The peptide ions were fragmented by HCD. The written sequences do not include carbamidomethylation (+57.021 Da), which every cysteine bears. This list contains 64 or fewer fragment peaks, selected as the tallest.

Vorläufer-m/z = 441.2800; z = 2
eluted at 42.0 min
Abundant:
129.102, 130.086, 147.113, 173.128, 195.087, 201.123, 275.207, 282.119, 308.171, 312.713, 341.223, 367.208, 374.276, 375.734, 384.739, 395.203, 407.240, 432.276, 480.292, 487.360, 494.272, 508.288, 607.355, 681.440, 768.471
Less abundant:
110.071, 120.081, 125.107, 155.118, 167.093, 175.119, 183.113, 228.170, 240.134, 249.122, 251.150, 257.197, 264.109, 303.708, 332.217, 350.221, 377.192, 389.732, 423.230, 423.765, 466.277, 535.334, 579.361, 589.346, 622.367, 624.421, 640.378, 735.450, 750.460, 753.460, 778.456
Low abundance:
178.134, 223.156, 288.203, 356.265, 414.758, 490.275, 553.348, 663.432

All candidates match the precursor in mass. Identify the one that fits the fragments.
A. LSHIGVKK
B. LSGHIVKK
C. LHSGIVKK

B - LSGHIVKK. Matching b and y ions: 11 for A, 15 for B and 11 for C.

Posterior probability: 99%
Ion assignments: y(1) at 147.113 | y(2) at 275.207 | y(3) at 374.276 | y(4) at 487.360 | y(5) at 624.421 | y(5)^2 at 312.713 | y(6) at 681.440 | y(6)^2 at 341.223 | y(7) at 768.471 | y(7)^2 at 384.739 | b(2) at 201.123 | b(4) at 395.203 | b(5) at 508.288 | b(6) at 607.355 | b(7) at 735.450 | y(1)-18 at 129.102 | y(1)-17 at 130.086 | y(2)-18 at 257.197 | y(3)-18 at 356.265 | y(7)-18 at 750.460 | y(7)-18^2 at 375.734 | b(2)-18 at 183.113 | b(3)-18 at 240.134 | b(4)-18 at 377.192 | b(5)-18 at 490.275 | b(6)-18 at 589.346 | a(2) at 173.128 | a(4) at 367.208 | a(5) at 480.292 | a(6) at 579.361 | p-18^2 at 432.276 | int. GH-28 at 167.093 | int. GH at 195.087 | int. HI-28 at 223.156 | int. VK at 228.170 | int. HI at 251.150 | int. SGH-18 at 264.109 | int. SGH at 282.119 | int. GHI at 308.171 | int. HIV at 350.221 | int. GHIV at 407.240 | H immonium at 110.071